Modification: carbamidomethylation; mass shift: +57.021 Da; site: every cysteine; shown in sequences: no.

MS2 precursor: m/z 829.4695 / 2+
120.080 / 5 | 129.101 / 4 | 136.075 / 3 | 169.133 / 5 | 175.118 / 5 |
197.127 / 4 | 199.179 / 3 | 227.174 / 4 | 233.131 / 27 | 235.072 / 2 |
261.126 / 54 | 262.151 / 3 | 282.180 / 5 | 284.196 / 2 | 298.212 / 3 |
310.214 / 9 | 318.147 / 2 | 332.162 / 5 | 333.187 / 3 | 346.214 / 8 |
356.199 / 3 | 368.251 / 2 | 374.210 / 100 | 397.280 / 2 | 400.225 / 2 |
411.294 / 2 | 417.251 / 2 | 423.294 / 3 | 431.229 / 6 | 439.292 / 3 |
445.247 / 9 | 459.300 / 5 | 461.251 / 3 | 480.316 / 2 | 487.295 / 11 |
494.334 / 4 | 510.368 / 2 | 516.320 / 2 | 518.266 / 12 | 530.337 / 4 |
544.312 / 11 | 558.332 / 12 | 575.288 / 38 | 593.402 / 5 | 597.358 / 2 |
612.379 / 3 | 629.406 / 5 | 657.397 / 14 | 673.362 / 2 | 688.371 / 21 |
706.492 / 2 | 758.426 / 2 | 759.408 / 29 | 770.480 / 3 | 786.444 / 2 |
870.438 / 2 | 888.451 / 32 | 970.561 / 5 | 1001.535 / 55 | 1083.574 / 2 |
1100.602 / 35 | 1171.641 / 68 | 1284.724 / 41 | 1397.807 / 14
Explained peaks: 175.12 y1 +R, 262.15 y2 +S, 333.19 y3 +A, 518.27 y5 +GQ, 575.29 y6 +G, 688.37 y7 +I, 759.41 y8 +A, 888.45 y9 +E, 1001.54 y10 +L, 1100.60 y11 +V, 1171.64 y12 +A, 1284.72 y13 +I, 1397.81 y14 +L, 261.13 b2 +M(ox)L, 374.21 b3 +L, 487.30 b4 +I, 558.33 b5 +A, 657.40 b6 +V, 770.48 b7 +L, 970.56 b9 +EA, 870.44 y9-H2O, 1083.57 y11-NH3, 197.13 b2-CH4SO, 310.21 b3-CH4SO, 356.20 b3-H2O, 423.29 b4-CH4SO, 494.33 b5-CH4SO, 593.40 b6-CH4SO, 706.49 b7-CH4SO, 233.13 a2, 346.21 a3, 459.30 a4, 530.34 a5, 629.41 a6, 199.18 LL-CO internal, 227.17 LL internal, 284.20 IAV internal, 298.21 LIA internal, 397.28 LIAV internal, 411.29 LLIA internal
Proposed sequence: M(ox)LLIAVLEAIGGQASR
Est. probability: 99%
PTMs: oxidation on M1 | Elemental formula: C72H128N20O22S | Monoisotopic mass: 1656.9233 Da | Explained intensity: 88% | Bond coverage: 13 of 15 | Protein match: Importin-13 (IPO13, O94829) | Position in protein: 864-879 | Taxon: Homo sapiens | Measured neutral mass: 1656.924 Da | Residues the ladder does not order: M1-L2, G12-Q13

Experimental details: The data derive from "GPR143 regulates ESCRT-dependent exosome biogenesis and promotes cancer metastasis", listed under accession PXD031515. The sample material stems from Homo sapiens. Exosome lysates or anti-FLAG immunoprecipitates separated by SDS-PAGE, Coomassie-stained, gel slices in-gel trypsin digested; nano C18 reverse-phase 120 min gradient on Q Exactive Plus, top-15 HCD data-dependent acquisition.